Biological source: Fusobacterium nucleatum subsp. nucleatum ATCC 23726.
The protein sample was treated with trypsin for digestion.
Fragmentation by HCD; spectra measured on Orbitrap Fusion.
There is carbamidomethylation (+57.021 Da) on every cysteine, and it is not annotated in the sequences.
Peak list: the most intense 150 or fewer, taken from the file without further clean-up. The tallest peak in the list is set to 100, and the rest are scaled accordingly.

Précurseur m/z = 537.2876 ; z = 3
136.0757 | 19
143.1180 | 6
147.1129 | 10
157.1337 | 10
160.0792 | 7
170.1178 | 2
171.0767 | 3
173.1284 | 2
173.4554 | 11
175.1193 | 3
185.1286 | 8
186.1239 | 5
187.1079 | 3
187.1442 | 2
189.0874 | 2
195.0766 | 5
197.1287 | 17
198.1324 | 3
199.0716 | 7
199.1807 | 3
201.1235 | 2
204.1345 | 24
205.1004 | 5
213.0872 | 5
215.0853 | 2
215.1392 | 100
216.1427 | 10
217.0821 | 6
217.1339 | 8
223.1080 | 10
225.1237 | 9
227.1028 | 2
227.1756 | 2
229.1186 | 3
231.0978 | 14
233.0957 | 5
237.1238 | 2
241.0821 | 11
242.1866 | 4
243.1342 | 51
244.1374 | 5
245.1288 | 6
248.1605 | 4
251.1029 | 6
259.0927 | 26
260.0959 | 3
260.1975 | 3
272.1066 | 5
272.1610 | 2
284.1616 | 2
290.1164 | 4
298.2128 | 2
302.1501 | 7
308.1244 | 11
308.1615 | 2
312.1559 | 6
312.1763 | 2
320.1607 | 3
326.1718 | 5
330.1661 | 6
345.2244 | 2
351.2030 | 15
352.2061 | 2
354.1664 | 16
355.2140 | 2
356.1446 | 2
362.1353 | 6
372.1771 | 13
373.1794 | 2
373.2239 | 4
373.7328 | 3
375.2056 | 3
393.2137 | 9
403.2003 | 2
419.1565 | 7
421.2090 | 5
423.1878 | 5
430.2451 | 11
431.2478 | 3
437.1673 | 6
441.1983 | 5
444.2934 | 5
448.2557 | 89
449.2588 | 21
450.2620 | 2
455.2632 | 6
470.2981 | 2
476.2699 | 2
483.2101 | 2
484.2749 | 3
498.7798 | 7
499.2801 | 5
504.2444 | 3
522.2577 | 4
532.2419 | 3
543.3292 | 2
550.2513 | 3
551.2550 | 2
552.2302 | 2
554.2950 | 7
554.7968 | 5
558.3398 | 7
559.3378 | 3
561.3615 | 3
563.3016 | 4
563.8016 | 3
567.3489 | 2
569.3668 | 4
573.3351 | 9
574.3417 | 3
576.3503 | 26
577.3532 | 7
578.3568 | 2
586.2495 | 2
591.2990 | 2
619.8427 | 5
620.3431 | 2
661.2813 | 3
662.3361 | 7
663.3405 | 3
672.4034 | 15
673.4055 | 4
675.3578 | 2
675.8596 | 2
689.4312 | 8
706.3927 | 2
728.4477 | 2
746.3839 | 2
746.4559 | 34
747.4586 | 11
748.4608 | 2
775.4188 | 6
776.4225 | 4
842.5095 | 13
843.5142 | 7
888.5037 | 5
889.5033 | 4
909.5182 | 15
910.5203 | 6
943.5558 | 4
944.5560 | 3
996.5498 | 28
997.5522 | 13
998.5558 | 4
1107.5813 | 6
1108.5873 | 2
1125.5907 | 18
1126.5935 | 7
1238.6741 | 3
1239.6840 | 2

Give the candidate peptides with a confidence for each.
1. IEELESYGIKPFGK, 0.99

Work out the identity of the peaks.
136.08 (imm. Y) | 147.11 (y1+) | 186.12 (y2-H2O+) | 187.11 (y2-NH3+) | 189.09 (int ES-CO) | 199.07 (int ES-H2O) | 204.13 (y2+) | 215.14 (a2+) | 216.14 (a2+ iso1) | 217.08 (int ES) | 217.13 (int PF-CO) | 223.11 (int SY-CO) | 225.12 (b2-H2O+) | 231.10 (int EE-CO) | 241.08 (int EE-H2O) | 242.19 (int IK) | 243.13 (b2+) | 244.14 (b2+ iso1) | 245.13 (int PF) | 251.10 (int SY) | 259.09 (int EE) | 260.10 (int EE iso1) | 290.12 (int SYG-H2O) | 302.15 (int PFG) | 308.12 (int SYG) | 312.16 (int LES-H2O) | 330.17 (int LES) | 345.22 (y6++) | 351.20 (y3+) | 352.21 (y3+ iso1) | 354.17 (b3-H2O+) | 372.18 (b3+) | 373.18 (b3+ iso1) | 373.22 (int KPF) | 373.73 (y7++) | 421.21 (int SYGI) | 430.25 (y4-H2O+) | 431.25 (y4-H2O+ iso1) | 437.17 (int ESYG) | 448.26 (y4+) | 449.26 (y4+ iso1) | 450.26 (y4+ iso2) | 455.26 (y8++) | 498.78 (y9++) | 499.28 (y9++ iso1) | 554.30 (y10-H2O++) | 554.80 (y10-H2O++ iso1) | 563.30 (y10++) | 563.80 (y10++ iso1) | 576.35 (y5+) | 577.35 (y5+ iso1) | 578.36 (y5+ iso2) | 619.84 (y11++) | 620.34 (y11++ iso1) | 672.40 (y6-NH3+) | 673.41 (y6-NH3+ iso1) | 675.36 (y12-H2O++) | 675.86 (y12-H2O++ iso1) | 689.43 (y6+) | 746.46 (y7+) | 747.46 (y7+ iso1) | 748.46 (y7+ iso2) | 909.52 (y8+) | 910.52 (y8+ iso1) | 996.55 (y9+) | 997.55 (y9+ iso1) | 998.56 (y9+ iso2) | 1107.58 (y10-H2O+) | 1108.59 (y10-H2O+ iso1) | 1125.59 (y10+) | 1126.59 (y10+ iso1) | 1238.67 (y11+) | 1239.68 (y11+ iso1)

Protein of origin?
Lysine--tRNA ligase (lysS, Q8RG52), residues 21 to 34.

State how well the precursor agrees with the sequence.
The expected m/z is 537.2873, making the error +0.6 ppm.

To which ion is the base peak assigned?
What appears at m/z 215.1392 is a2+, namely the first 2 residues (IE), charge 1+, minus CO.

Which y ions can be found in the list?
y1, y2, y3, y4, y5, y6, y7, y8, y9, y10 and y11.